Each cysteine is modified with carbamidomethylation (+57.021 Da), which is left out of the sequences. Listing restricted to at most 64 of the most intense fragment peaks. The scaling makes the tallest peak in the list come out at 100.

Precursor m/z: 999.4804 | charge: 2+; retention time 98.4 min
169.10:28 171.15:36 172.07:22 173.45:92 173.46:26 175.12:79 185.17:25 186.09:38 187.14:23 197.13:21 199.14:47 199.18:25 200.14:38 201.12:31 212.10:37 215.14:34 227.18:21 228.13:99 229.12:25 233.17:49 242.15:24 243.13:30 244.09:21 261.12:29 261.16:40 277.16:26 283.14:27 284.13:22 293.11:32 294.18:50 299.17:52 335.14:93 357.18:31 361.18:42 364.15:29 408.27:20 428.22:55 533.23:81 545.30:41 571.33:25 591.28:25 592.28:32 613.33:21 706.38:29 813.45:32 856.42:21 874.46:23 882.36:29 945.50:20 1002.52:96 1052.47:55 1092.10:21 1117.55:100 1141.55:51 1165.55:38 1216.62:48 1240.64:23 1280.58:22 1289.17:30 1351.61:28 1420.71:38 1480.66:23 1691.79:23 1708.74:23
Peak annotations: y1 +R = 175.12, y3 +AD = 361.18, y5 +GD = 533.23, y8 +AYD = 882.36, y10 +GL = 1052.47, y11 +L = 1165.55, y12 +D = 1280.58, y13 +A = 1351.61, y14 +E = 1480.66, b2 +VV = 199.14, a2 = 171.15
Proposed sequence: VVVGYEADLGLAYDGDADR, probability 0.99
PTMs: none | Monoisotopic mass: 1996.9378 Da | Intensity explained: 20% | Cleavages seen: 10 of 18 | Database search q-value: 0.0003 | Protein: Phosphoglucosamine mutase (glmM, Q8R6A7) | Residues: 231-249 | Measured neutral mass: 1996.946 Da | Residues whose order the peaks leave open: V3-Y5, G10-L11, A12-D14, G15-D16, A17-D18

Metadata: In terms of species, the sample is from Fusobacterium nucleatum subsp. nucleatum ATCC 23726. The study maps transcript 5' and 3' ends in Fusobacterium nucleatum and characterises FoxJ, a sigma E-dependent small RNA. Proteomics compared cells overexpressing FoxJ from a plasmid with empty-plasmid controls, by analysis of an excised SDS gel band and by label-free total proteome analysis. Sample conditions: strain: ATCC 23726; material: cells; genome: NZ_CP028109.1. The protease here was trypsin. Instrument: Orbitrap Fusion, HCD.